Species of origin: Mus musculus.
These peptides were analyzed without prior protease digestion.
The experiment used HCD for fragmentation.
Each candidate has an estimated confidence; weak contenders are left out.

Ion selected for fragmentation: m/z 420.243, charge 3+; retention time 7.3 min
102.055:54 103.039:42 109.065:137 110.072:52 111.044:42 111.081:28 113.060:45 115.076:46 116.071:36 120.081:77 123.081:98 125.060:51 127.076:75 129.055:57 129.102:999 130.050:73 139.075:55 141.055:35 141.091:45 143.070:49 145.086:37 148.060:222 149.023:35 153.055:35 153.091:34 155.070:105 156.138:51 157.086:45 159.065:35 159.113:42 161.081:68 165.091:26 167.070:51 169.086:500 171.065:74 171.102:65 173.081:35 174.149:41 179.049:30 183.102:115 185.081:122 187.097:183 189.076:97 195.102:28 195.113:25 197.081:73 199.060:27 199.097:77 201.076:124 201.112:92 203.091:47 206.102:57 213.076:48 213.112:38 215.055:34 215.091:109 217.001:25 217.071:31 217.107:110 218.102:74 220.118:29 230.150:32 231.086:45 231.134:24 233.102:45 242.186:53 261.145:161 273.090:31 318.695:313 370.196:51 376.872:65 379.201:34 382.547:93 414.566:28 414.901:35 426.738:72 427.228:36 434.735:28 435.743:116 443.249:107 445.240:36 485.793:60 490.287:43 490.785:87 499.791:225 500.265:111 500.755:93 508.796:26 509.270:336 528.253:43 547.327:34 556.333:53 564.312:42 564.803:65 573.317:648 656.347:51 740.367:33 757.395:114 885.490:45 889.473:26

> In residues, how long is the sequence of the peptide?
A total of 10 residues.

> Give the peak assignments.
ion	m/z
y1 +E	148.06
y2 +L	261.15
y4 +TK	490.29
y7 +QRD	889.47
y7²⁺	445.24
y8²⁺ +Q	509.27
y9²⁺ +K	573.32
y9³⁺	382.55
b2 +IK	242.19
b7²⁺	435.74
b8²⁺ +K	499.79
b9²⁺ +L	556.33
y1-H2O	130.05
y8-H2O²⁺	500.27
y8-NH3²⁺	500.76
y9-H2O²⁺	564.31
y9-NH3²⁺	564.80
b7-H2O²⁺	426.74
b7-NH3²⁺	427.23
b8-H2O²⁺	490.79
b9-H2O²⁺	547.33
p-NH3³⁺	414.57
int. QQRD	528.25
Imm-E	102.06
p-NH3³⁺ iso1	414.90

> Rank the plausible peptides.
IKQQRDTKLE, 99%